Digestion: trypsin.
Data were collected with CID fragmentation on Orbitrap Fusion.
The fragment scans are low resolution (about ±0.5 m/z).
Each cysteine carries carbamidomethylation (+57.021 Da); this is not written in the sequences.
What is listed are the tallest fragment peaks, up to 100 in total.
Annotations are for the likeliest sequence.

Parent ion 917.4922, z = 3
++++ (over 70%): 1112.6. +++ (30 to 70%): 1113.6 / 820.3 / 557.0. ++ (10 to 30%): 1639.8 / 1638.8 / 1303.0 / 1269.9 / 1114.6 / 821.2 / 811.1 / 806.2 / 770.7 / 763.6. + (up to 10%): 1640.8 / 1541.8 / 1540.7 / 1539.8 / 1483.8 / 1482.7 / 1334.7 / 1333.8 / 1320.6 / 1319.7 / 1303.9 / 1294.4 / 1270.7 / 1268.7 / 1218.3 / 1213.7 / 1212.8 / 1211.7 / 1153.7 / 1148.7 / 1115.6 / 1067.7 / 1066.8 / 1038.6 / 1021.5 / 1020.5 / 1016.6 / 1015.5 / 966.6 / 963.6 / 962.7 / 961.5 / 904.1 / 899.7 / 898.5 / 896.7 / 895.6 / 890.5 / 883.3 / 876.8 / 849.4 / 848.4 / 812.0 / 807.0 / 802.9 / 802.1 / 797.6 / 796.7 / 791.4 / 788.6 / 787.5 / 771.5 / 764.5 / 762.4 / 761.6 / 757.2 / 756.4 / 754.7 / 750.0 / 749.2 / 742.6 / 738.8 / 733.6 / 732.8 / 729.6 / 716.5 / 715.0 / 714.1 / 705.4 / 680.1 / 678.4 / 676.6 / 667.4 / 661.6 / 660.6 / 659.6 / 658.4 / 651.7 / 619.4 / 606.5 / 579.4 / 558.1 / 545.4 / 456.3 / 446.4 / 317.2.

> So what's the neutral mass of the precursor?
Neutral mass = 3 × (m/z − 1.00728) = 2749.455 Da.

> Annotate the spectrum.
787.5: y7, 1015.5: y9, 1112.6: y10, 557.0: y10++, 1268.7: y12, 895.6: y16++, 1066.8: y20++, 1212.8: y22++, 1269.9: y23++, 619.4: b5, 848.4: b8, 961.5: b9, 1319.7: b12, 1482.7: b13, 1539.8: b14, 770.7: b14++, 1638.8: b15, 820.3: b15++, 1303.0: b24++, 898.5: y8-H2O, 761.6: b14-H2O++, 811.1: b15-H2O++, 899.7: y8-H2O isotope, 962.7: b9 isotope, 1016.6: y9 isotope, 1113.6: y10 isotope, 1320.6: b12 isotope, 1540.7: b14 isotope, 1639.8: b15 isotope

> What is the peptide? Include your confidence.
VINEYGGDIKETYGVPVEEIVEGIK (confidence 99%)

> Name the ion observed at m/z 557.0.
m/z 557.0 represents y10++, namely the last 10 residues (PVEEIVEGIK), charge 2+.

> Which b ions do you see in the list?
b5, b8, b9, b12, b13, b14, b15 and b24.

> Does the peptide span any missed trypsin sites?
1 (after K10).

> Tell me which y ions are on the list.
y7, y9, y10, y12, y16, y20, y22 and y23.